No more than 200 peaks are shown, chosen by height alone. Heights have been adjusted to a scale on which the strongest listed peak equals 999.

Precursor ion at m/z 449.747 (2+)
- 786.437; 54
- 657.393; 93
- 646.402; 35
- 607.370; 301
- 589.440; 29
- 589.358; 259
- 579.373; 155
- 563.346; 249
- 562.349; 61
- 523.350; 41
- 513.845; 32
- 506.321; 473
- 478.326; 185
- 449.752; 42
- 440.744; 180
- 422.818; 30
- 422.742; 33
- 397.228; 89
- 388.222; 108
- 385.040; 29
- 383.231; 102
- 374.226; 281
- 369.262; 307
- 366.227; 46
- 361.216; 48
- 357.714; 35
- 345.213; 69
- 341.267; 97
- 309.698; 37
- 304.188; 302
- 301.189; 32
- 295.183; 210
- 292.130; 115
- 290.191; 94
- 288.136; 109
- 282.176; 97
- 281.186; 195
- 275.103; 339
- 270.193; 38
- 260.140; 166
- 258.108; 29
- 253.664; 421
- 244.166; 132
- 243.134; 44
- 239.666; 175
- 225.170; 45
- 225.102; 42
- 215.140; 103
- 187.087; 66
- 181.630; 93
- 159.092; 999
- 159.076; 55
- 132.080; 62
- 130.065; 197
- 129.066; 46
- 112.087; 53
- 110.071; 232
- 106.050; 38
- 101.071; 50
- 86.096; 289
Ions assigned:
106.050  y1
292.130  y2
270.193  b2
369.262  b3
506.321  b4
253.664  b4^2
607.370  b5
304.188  b5^2
397.228  b6^2
589.358  b5-H2O
295.183  b5-H2O^2
388.222  b6-H2O^2
341.267  a3
478.326  a4
579.373  a5
440.744  p-H2O^2
449.752  p^2
260.140  internal TW-CO
288.136  internal TW
86.096  immonium L/I
110.071  immonium H
112.087  immonium R-NH3
159.092  immonium W
Putative peptide: RLVHTWS 90%
Mods: none
Chemical formula: C41H63N13O10
Calculated monoisotopic mass: 897.4821 Da
Bonds covered: 5 of 6
Neutral mass: 897.479 Da
Cleavage: one end was not made by the enzyme
Order taken from the database: R1-L2

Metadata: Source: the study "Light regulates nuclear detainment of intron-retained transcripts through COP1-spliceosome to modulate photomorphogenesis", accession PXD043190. Sample: Arabidopsis thaliana. Recorded for this sample: genotype: DCS3 overexpression (HA tag); treatment: immunoprecipitation bait DCS3 (HA tag). Digest: trypsin. For these measurements the instrument was Orbitrap Fusion and fragmentation was done by HCD.